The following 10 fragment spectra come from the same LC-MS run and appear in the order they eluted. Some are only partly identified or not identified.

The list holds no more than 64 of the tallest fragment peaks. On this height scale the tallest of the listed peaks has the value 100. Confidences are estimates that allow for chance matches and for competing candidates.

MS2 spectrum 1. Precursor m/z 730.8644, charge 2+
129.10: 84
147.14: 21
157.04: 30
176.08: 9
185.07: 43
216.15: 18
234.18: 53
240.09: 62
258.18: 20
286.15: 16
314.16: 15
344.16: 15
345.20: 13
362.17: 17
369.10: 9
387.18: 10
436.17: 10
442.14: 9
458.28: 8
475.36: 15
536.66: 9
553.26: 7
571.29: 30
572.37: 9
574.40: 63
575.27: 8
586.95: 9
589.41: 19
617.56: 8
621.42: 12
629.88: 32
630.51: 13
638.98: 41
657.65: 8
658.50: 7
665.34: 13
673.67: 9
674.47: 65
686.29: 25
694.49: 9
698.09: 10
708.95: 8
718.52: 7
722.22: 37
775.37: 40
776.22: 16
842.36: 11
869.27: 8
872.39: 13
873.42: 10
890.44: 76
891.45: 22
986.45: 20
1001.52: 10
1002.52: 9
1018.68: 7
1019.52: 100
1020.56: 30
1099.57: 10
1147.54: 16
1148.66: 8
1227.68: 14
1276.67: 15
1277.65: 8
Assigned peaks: [(147.14, "y1"), (234.18, "y2"), (362.17, "y3"), (475.36, "y4"), (589.41, "y5"), (718.52, "y6"), (775.37, "y7"), (890.44, "y8"), (1019.52, "y9"), (1147.54, "y10"), (574.40, "y10++"), (1276.67, "y11"), (638.98, "y11++"), (674.47, "y12++"), (185.07, "b2"), (314.16, "b3"), (442.14, "b4"), (571.29, "b5"), (686.29, "b6"), (872.39, "b8"), (986.45, "b9"), (1099.57, "b10"), (1227.68, "b11"), (129.10, "y1-H2O"), (216.15, "y2-H2O"), (344.16, "y3-H2O"), (458.28, "y4-NH3"), (629.88, "y11-H2O++"), (553.26, "b5-H2O"), (157.04, "a2"), (286.15, "a3"), (722.22, "p-H2O++"), (572.37, "b5 isotope"), (776.22, "y7 isotope"), (891.45, "y8 isotope"), (1020.56, "y9 isotope"), (1148.66, "y10 isotope"), (1277.65, "y11 isotope")]
Putative IDs:
#1 IAEKEN[Deamidated]GENLQSK (strong, 95%)

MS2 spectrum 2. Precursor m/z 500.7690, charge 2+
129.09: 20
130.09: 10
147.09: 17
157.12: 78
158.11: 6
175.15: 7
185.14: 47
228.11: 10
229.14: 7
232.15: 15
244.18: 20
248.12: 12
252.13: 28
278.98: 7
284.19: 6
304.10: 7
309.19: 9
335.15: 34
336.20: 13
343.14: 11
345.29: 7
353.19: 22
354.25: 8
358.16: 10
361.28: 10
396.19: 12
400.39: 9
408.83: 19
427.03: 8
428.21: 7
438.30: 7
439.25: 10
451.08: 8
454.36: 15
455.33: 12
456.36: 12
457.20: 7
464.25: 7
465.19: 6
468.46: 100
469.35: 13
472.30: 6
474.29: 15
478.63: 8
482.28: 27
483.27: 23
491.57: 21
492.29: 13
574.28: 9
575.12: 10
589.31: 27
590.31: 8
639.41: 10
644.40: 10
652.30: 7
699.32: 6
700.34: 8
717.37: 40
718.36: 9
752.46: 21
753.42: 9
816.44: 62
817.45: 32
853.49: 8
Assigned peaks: [(147.09, "y1"), (244.18, "y2"), (345.29, "y3"), (474.29, "y4"), (589.31, "y5"), (717.37, "y6"), (816.44, "y7"), (408.83, "y7++"), (185.14, "b2"), (284.19, "b3"), (129.09, "y1-H2O"), (699.32, "y6-H2O"), (700.34, "y6-NH3"), (639.41, "b6-NH3"), (157.12, "a2"), (590.31, "y5 isotope"), (718.36, "y6 isotope"), (817.45, "y7 isotope")]
Putative IDs:
#1 AIVQDQ[Deamidated]TPK (strong, 95%)

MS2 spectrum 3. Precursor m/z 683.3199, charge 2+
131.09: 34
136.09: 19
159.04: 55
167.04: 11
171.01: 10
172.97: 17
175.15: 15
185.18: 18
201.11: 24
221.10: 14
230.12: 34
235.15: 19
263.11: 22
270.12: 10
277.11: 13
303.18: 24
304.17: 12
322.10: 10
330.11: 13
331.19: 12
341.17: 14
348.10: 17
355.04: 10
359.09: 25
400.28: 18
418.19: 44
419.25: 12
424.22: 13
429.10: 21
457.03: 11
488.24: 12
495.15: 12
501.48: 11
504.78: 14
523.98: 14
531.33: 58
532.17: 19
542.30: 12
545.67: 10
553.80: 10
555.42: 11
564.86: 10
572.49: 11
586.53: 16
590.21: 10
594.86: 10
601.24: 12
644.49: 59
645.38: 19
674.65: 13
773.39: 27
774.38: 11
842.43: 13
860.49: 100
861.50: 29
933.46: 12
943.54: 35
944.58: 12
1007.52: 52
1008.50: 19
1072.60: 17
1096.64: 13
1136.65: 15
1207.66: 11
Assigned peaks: [(175.15, "y1"), (304.17, "y2"), (418.19, "y3"), (531.33, "y4"), (644.49, "y5"), (773.39, "y6"), (860.49, "y7"), (1007.52, "y8"), (1136.65, "y9"), (1207.66, "y10"), (159.04, "b2"), (230.12, "b3"), (359.09, "b4"), (400.28, "y3-H2O"), (842.43, "y7-H2O"), (341.17, "b4-H2O"), (488.24, "b5-H2O"), (131.09, "a2"), (419.25, "y3 isotope"), (532.17, "y4 isotope"), (645.38, "y5 isotope"), (774.38, "y6 isotope"), (861.50, "y7 isotope"), (1008.50, "y8 isotope")]
Putative IDs:
#1 SAAEM[Oxidation]SELLNQ[Deamidated]R (weak, 60%)
#2 SAAEM[Oxidation]SELLN[Deamidated]QR (very weak, 35%)
Too few site-determining ions to place the modification firmly.

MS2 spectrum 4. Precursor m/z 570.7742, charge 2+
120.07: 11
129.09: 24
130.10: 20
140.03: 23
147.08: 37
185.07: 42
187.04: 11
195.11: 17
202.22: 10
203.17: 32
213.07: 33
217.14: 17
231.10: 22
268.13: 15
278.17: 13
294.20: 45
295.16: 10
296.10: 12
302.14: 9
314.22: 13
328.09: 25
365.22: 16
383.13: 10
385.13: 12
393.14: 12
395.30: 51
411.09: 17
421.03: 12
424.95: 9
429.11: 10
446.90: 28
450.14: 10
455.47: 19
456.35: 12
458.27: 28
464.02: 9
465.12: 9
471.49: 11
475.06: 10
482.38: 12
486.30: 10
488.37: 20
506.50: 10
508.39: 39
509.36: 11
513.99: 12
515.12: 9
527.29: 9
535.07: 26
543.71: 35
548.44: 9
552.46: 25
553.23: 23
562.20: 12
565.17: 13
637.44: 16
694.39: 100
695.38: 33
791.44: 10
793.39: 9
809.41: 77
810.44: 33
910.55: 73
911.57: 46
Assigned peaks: [(147.08, "y1"), (294.20, "y2"), (395.30, "y3"), (508.39, "y4"), (637.44, "y5"), (694.39, "y6"), (809.41, "y7"), (910.55, "y8"), (506.50, "y9++"), (231.10, "b2"), (129.09, "y1-H2O"), (791.44, "y7-H2O"), (213.07, "b2-H2O"), (314.22, "b3-H2O"), (429.11, "b4-H2O"), (486.30, "b5-H2O"), (203.17, "a2"), (120.07, "immonium F"), (509.36, "y4 isotope"), (695.38, "y6 isotope"), (810.44, "y7 isotope"), (911.57, "y8 isotope")]
Putative IDs:
#1 ETTDGELTFK (very strong, 99%)

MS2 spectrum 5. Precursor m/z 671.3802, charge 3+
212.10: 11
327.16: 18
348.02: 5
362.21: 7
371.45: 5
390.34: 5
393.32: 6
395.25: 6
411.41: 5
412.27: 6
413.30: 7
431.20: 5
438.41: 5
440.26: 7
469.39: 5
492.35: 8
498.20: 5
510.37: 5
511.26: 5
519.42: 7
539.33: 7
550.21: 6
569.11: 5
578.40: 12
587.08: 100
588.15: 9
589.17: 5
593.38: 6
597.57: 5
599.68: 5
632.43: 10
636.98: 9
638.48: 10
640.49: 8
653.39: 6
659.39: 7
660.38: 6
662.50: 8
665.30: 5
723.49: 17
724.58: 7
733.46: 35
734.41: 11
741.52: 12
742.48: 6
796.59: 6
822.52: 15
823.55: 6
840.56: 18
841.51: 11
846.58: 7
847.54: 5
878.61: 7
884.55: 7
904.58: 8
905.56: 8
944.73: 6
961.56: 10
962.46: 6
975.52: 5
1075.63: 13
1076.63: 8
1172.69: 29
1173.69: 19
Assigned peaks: [(390.34, "y4"), (519.42, "y5"), (632.43, "y6"), (733.46, "y7"), (846.58, "y8"), (961.56, "y9"), (1075.63, "y10"), (1172.69, "y11"), (587.08, "y11++"), (640.49, "b6"), (741.52, "b7"), (840.56, "b8"), (469.39, "b9++"), (510.37, "b5-NH3"), (723.49, "b7-H2O"), (822.52, "b8-H2O"), (724.58, "b7-H2O isotope"), (734.41, "y7 isotope"), (742.48, "b7 isotope"), (962.46, "y9 isotope"), (1076.63, "y10 isotope"), (1173.69, "y11 isotope")]
Putative IDs:
#1 TTKPVLTVPNDITLEATAK (very strong, 99%)

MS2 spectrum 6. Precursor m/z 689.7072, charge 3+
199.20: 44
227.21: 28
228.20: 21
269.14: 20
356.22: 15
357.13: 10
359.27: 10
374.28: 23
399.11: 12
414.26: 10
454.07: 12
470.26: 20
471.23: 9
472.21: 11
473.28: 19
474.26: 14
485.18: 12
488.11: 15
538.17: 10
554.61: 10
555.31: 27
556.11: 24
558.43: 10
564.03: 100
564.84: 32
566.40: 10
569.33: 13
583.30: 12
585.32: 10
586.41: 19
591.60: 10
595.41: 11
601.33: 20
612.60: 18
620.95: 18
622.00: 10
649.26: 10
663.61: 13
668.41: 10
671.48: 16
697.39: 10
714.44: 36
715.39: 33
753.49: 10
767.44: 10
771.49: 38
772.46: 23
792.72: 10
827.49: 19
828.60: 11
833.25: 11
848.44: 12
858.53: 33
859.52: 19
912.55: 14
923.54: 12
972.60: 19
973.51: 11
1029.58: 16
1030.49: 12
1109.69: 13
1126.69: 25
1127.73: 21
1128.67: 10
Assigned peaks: [(374.28, "y3"), (473.28, "y4"), (586.41, "y5"), (771.49, "y8"), (858.53, "y9"), (972.60, "y10"), (1029.58, "y11"), (1126.69, "y12"), (564.03, "y12++"), (620.95, "y13++"), (227.21, "b2"), (356.22, "b3"), (827.49, "b8"), (753.49, "y8-H2O"), (923.54, "b9-H2O"), (199.20, "a2"), (668.41, "b14-H2O++ or y14-H2O++"), (714.44, "y7 or b7"), (772.46, "y8 isotope"), (828.60, "b8 isotope"), (859.52, "y9 isotope"), (973.51, "y10 isotope"), (1030.49, "y11 isotope"), (1127.73, "y12 isotope")]
Putative IDs:
#1 LLQ[Deamidated]TDAAINPGNSGGALVNIK (strong, 90%)

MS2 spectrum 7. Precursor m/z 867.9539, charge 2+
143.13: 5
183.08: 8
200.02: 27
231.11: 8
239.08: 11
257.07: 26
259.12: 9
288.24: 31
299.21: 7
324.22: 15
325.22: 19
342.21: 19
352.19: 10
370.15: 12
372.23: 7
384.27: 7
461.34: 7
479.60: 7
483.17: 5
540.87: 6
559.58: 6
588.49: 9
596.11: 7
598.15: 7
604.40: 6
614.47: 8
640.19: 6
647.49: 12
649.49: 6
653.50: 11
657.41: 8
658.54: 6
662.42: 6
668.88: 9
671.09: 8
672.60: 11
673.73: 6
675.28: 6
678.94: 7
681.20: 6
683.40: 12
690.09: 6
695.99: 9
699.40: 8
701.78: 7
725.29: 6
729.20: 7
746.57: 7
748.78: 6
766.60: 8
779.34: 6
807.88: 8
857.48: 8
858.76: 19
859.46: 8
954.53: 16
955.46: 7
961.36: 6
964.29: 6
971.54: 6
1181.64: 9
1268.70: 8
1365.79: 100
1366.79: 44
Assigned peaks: [(288.24, "y2"), (653.50, "y5"), (766.60, "y6"), (954.53, "y8"), (1181.64, "y10"), (1268.70, "y11"), (1365.79, "y12"), (683.40, "y12++"), (200.02, "b2"), (257.07, "b3"), (370.15, "b4"), (183.08, "b2-NH3"), (239.08, "b3-H2O"), (352.19, "b4-H2O"), (342.21, "a4"), (858.76, "p-H2O++"), (955.46, "y8 isotope"), (1366.79, "y12 isotope")]
Putative IDs:
#1 QAGIPSNISTLYSDIR (very strong, 99%)

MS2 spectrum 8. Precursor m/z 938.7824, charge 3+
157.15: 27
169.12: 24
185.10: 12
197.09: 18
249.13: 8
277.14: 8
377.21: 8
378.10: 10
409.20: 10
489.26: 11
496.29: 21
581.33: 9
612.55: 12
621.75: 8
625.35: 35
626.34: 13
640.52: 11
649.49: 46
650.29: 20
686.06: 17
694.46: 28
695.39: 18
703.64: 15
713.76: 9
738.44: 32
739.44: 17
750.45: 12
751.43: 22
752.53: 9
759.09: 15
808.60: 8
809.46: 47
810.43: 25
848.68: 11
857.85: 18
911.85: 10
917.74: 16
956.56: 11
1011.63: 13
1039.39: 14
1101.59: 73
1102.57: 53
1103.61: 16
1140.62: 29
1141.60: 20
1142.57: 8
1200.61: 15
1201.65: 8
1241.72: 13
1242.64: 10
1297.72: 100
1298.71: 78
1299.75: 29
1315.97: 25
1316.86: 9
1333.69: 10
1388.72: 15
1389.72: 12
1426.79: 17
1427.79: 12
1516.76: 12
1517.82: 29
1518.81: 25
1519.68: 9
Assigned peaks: [(409.20, "y3"), (496.29, "y4"), (625.35, "y5"), (738.44, "y6"), (809.46, "y7"), (1101.59, "y9"), (1200.61, "y10"), (1297.72, "y11"), (649.49, "y11++"), (1426.79, "y12"), (713.76, "y12++"), (1315.97, "y23++"), (185.10, "b2"), (581.33, "b6"), (694.46, "b7"), (751.43, "b8"), (1011.63, "b10"), (1140.62, "b11"), (1241.72, "b12"), (621.75, "b12++"), (1388.72, "b13"), (1517.82, "b14"), (857.85, "b16++"), (1039.39, "b19++"), (612.55, "b12-H2O++"), (686.06, "b13-H2O++"), (750.45, "b14-H2O++"), (157.15, "a2 or y1-H2O"), (626.34, "y5 isotope"), (739.44, "y6 isotope"), (752.53, "b8 isotope"), (810.43, "y7 isotope"), (1102.57, "y9 isotope"), (1141.60, "b11 isotope"), (1201.65, "y10 isotope"), (1242.64, "b12 isotope"), (1298.71, "y11 isotope"), (1389.72, "b13 isotope"), (1427.79, "y12 isotope"), (1518.81, "b14 isotope")]
Putative IDs:
#1 AISATHIGPYETM[Oxidation]Q[Deamidated]PVYEAIESYAR (moderate, 75%)

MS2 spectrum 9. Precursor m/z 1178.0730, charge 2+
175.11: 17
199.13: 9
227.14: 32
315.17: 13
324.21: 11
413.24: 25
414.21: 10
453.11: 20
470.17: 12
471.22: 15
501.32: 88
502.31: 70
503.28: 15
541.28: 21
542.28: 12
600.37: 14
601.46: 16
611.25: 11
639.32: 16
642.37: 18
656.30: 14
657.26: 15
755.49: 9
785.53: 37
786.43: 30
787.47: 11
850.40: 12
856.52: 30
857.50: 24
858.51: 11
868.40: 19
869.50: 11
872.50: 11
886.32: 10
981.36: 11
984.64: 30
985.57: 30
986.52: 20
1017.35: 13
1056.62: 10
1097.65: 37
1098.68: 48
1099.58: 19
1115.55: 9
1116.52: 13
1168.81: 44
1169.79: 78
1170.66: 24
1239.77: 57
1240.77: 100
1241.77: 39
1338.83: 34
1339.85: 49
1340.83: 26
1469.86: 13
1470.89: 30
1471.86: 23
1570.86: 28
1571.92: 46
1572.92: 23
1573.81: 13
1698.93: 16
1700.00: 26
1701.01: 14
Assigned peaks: [(175.11, "y1"), (501.32, "y4"), (600.37, "y5"), (785.53, "y7"), (856.52, "y8"), (984.64, "y9"), (1097.65, "y10"), (1168.81, "y11"), (1239.77, "y12"), (1338.83, "y13"), (1469.86, "y14"), (1700.00, "y16"), (1056.62, "y19++"), (470.17, "b4"), (656.30, "b5"), (886.32, "b7"), (1017.35, "b8"), (1116.52, "b9"), (227.14, "b2-NH3"), (324.21, "b3-NH3"), (453.11, "b4-NH3"), (639.32, "b5-NH3"), (868.40, "b7-H2O"), (1098.68, "b9-H2O"), (1570.86, "y15 or b14"), (1701.01, "y16 isotope")]
Putative IDs:
#1 QDPEWQ[Deamidated]TMVAALQAGQVPTQR (moderate, 70%)
#2 Q[Deamidated]DPEWQTMVAALQAGQVPTQR (very weak, 20%)
Too few site-determining ions to place the modification firmly.

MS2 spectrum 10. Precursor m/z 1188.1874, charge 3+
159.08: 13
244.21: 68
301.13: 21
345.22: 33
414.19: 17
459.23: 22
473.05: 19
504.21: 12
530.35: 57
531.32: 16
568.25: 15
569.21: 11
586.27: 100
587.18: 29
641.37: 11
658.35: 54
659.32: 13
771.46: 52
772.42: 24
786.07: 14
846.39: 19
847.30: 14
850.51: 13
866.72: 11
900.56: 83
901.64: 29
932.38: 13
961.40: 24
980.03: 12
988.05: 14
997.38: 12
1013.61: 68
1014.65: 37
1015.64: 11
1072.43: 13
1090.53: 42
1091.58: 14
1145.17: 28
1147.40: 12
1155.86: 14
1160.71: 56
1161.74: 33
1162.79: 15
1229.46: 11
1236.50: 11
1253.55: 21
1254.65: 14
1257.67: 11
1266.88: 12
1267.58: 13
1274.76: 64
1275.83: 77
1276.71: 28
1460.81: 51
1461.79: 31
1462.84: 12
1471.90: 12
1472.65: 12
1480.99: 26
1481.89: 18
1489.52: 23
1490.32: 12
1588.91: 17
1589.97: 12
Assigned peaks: [(244.21, "y2"), (345.22, "y3"), (459.23, "y4"), (530.35, "y5"), (658.35, "y6"), (771.46, "y7"), (900.56, "y8"), (1013.61, "y9"), (1160.71, "y10"), (1274.76, "y11"), (1460.81, "y12"), (1588.91, "y13"), (1155.86, "y18++"), (1489.52, "y23++"), (414.19, "b4"), (586.27, "b6"), (846.39, "b8"), (961.40, "b9"), (1090.53, "b10"), (1253.55, "b11"), (866.72, "b14++"), (988.05, "b16++"), (1145.17, "b18++"), (1275.83, "b20++"), (641.37, "y6-NH3"), (1257.67, "y11-NH3"), (568.25, "b6-H2O"), (1072.43, "b10-H2O"), (1236.50, "b11-NH3"), (159.08, "immonium W"), (531.32, "y5 isotope"), (587.18, "b6 isotope"), (659.32, "y6 isotope"), (772.42, "y7 isotope"), (901.64, "y8 isotope"), (1014.65, "y9 isotope"), (1091.58, "b10 isotope"), (1161.74, "y10 isotope"), (1254.65, "b11 isotope"), (1461.79, "y12 isotope"), (1589.97, "y13 isotope")]
Putative IDs:
#1 IGDQGDPYDEYW[Dioxidation]NM[Oxidation]NQQWNFLELQANTPK (strong, 85%)

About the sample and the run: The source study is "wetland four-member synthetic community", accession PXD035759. A four-species synthetic wetland community (cellulolytic fermenter, sulfate reducer, hydrogenotrophic and acetoclastic methanogens) was grown on cellulose for 7 days, with or without daily sulfate addition, to study cross-feeding and the response to sulfate intrusion. Sample details: organism: Ruminiclostridium cellulolyticum + Desulfovibrio vulgaris + Methanospirillum hungatei + Methanosaeta concilii; strain: H10 + Hildenborough + JF-1 + GP6; material: cells (quad-culture cell pellet); medium: modified VM medium with 10 g/L cellulose. Digested with trypsin. Peptides were fragmented with HCD and the spectra were recorded on LTQ Orbitrap Elite. Fragment tolerance: 0.5 m/z.